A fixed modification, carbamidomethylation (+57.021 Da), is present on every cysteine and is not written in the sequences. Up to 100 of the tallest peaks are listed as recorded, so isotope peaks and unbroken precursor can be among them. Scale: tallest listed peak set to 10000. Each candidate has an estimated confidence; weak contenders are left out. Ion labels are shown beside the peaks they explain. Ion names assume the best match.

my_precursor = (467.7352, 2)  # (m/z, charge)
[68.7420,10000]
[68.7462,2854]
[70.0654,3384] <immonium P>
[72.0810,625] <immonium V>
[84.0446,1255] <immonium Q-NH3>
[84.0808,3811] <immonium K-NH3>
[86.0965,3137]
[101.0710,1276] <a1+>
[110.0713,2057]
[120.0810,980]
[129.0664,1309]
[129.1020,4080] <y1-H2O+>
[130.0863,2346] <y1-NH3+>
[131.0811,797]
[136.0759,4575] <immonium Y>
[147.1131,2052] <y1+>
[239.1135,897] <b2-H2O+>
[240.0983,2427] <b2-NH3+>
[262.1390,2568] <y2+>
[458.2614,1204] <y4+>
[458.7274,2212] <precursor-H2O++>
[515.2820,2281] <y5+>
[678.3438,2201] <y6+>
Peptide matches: {"QQYGPVDK": "99%"}
Mods: none
Monoisotopic mass: 933.4556 Da
Share of listed intensity explained: 64%
Bonds covered: 5 of 7
Source protein: Pyruvate carboxylase 1 (pyc-1, O17732)
Order not shown by the fragments: P5-V6

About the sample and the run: Sample source (organism): Caenorhabditis elegans. Recorded for this sample: material: whole animals, neuronal proteins labelled by TurboID; genotype: pkc-1(nj3) loss of function; pan-neuronal TurboID; time: young adult; extract: streptavidin-enriched proteins, total peptides. Enzyme: trypsin. These are HCD spectra acquired on Q Exactive HF.